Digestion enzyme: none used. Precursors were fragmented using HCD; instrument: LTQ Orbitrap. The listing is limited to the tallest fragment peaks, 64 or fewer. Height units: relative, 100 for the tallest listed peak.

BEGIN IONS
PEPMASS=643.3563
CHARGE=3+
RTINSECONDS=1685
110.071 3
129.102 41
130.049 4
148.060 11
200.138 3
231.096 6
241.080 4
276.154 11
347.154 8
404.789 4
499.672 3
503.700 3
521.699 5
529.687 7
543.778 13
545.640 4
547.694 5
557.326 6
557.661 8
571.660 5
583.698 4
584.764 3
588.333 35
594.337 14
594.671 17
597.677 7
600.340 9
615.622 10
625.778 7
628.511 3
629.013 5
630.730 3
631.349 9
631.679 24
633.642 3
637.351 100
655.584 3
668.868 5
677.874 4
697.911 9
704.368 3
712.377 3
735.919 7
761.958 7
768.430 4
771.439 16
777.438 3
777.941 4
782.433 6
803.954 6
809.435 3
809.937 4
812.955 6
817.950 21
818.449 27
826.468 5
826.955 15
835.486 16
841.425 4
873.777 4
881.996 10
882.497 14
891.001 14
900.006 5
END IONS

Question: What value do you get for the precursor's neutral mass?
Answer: A neutral mass of 1927.047 Da follows from (m/z − 1.00728) × 3.

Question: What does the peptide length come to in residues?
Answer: 16 residues.

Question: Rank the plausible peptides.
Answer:
1. EEKAVLRKERDNLAKE [firm, 99%]

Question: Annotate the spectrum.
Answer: 637.35 parent-H2O+++ | 818.45 b14-NH3++ | 817.95 b14-H2O++ | 835.49 y14++ | 771.44 y13++ | 826.96 b14++ | 891.00 b15++ | 882.50 b15-NH3++ | 276.15 y2+ | 148.06 y1+ | 882.00 b15-H2O++ | 600.34 y15+++ | 557.66 y14+++ iso1 | 735.92 y12++ | 231.10 a2+ | 557.33 y14+++ | 782.43 b13-H2O++ | 668.87 b11-H2O++ | 900.01 y15++ | 826.47 b7+ | 677.87 b11++ | 130.05 y1-H2O+ | 241.08 b2-H2O+ | 200.14 internal KA